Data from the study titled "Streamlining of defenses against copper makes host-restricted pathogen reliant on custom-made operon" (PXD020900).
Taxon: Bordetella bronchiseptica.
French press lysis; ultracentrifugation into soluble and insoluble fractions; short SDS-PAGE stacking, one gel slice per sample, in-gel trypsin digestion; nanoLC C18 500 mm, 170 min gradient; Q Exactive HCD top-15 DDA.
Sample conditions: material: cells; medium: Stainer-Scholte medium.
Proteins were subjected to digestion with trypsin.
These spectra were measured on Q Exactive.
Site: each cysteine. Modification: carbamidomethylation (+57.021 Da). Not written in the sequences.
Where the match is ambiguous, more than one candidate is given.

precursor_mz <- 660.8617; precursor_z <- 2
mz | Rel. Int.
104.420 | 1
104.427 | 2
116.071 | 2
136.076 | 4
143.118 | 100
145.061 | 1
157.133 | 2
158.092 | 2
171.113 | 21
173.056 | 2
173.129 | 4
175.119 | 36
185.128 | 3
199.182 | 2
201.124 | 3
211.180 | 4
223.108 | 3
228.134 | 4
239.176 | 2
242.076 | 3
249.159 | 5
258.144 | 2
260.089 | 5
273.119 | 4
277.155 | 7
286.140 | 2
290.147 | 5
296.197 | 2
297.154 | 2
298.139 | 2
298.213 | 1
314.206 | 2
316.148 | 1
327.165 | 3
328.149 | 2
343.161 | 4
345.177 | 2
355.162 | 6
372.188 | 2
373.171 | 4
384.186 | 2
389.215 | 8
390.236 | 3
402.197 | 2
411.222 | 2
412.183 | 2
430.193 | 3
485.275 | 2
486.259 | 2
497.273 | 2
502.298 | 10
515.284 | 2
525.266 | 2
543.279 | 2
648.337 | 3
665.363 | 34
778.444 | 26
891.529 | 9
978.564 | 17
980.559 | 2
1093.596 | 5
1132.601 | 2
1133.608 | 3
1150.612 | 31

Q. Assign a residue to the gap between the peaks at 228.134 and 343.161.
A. The observed gap, 115.027, agrees with the residue mass of aspartate (D), 115.027.

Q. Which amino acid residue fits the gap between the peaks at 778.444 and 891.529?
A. The step is 113.085; leucine or isoleucine (L/I) has residue mass 113.084 and matches it.

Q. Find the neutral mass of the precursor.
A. By the relation M = (m/z − 1.00728) × 2, M is 1319.709 Da.

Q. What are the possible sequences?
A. GIGDSLIYLVDR (firm)

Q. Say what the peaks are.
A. [(175.12, "y1"), (290.15, "y2"), (389.22, "y3"), (502.30, "y4"), (665.36, "y5"), (778.44, "y6"), (891.53, "y7"), (978.56, "y8"), (1093.60, "y9"), (1150.61, "y10"), (171.11, "b2"), (228.13, "b3"), (343.16, "b4"), (430.19, "b5"), (543.28, "b6"), (158.09, "y1-17"), (273.12, "y2-17"), (372.19, "y3-17"), (485.28, "y4-17"), (648.34, "y5-17"), (1132.60, "y10-18"), (412.18, "b5-18"), (525.27, "b6-18"), (143.12, "a2"), (402.20, "a5"), (515.28, "a6"), (145.06, "internal GD-28"), (173.06, "internal GD"), (173.13, "internal SL-28"), (201.12, "internal SL"), (242.08, "internal GDS-18"), (249.16, "internal IY-28"), (260.09, "internal GDS"), (277.16, "internal IY"), (286.14, "internal IGD"), (296.20, "internal SLI-18"), (298.14, "internal DSL-18"), (314.21, "internal SLI"), (316.15, "internal DSL"), (373.17, "internal IGDS"), (136.08, "Imm-Y")]

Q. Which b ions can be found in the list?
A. b2, b3, b4, b5 and b6.

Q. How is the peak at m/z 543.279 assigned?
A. Ion: b6. m/z: 543.279. Corresponds to the first 6 residues (GIGDSL), charge 1+.

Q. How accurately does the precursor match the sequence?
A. Calculated m/z 660.8615 implies an error of +0.3 ppm.